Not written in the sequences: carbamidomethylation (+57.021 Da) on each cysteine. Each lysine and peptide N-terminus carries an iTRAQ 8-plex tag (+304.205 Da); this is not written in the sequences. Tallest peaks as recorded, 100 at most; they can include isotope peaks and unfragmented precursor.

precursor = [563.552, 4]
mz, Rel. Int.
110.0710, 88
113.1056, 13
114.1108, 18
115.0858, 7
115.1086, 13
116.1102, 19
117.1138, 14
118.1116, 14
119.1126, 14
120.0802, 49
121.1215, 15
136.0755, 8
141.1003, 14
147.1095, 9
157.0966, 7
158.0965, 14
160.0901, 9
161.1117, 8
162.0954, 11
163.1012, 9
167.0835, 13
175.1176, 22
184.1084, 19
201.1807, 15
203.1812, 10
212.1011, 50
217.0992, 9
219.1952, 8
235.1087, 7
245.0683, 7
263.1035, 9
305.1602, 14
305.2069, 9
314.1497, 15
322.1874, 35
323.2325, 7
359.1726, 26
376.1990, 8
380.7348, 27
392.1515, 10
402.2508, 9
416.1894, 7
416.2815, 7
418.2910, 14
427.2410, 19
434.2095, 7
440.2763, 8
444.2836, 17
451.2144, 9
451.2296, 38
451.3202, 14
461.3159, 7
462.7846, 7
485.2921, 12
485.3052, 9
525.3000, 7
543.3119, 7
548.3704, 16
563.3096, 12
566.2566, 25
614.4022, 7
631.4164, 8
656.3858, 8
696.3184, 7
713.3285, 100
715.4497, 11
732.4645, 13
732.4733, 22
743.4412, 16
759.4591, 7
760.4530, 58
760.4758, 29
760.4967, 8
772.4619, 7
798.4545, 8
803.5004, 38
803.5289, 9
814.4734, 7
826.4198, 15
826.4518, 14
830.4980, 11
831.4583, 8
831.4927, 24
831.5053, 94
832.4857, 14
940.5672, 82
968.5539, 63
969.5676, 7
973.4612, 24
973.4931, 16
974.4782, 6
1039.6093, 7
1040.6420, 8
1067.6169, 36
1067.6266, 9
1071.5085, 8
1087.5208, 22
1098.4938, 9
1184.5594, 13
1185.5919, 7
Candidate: RVAEAHVPNFIFDEFR
Match confidence: 0.99
Modifications: only the fixed ones
Calculated mass: 2250.1852 Da
Share of listed intensity explained: 50%
Bond coverage: 14 of 15
Source protein: WASH complex subunit 5 (Washc5, Q8C2E7)
Residues: 1141-1156
Species: Mus musculus
Precursor neutral mass: 2250.179 Da
Fragment annotation: 110.0710 imm(H), 113.1056 tag reporter, 114.1108 tag reporter, 115.1086 tag reporter, 116.1102 tag reporter, 117.1138 tag reporter, 118.1116 tag reporter, 119.1126 tag reporter, 121.1215 tag reporter, 175.1176 y1, 305.1602 y2-17, 322.1874 y2, 359.1726 int PNF, 380.7348 b4^2, 434.2095 y3-17, 451.2296 y3, 461.3159 b1, 566.2566 y4, 614.4022 b3-17, 631.4164 b3, 713.3285 y5, 732.4645 a4, 743.4412 b4-17, 760.4530 b4, 803.5004 a5, 814.4734 b5-17, 826.4198 y6, 831.4927 b5, 940.5672 a6, 968.5539 b6, 973.4931 y7, 1067.6266 b7, 1087.5208 y8, 1184.5594 y9

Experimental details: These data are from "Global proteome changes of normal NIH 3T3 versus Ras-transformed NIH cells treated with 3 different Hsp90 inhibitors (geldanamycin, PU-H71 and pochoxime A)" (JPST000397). Species of origin: Mus musculus. Experimental condition: material: cultured fibroblast cells; time: 24 h treatment; medium: DMEM with 10% fetal bovine serum; mixed in run: normal NIH-3T3 and Ras-transformed NIH-3T3 cells treated with vehicle (DMSO), geldanamycin, PU-H71 or pochoxime A. The proteins had been digested by trypsin. Measured on TripleTOF 5600.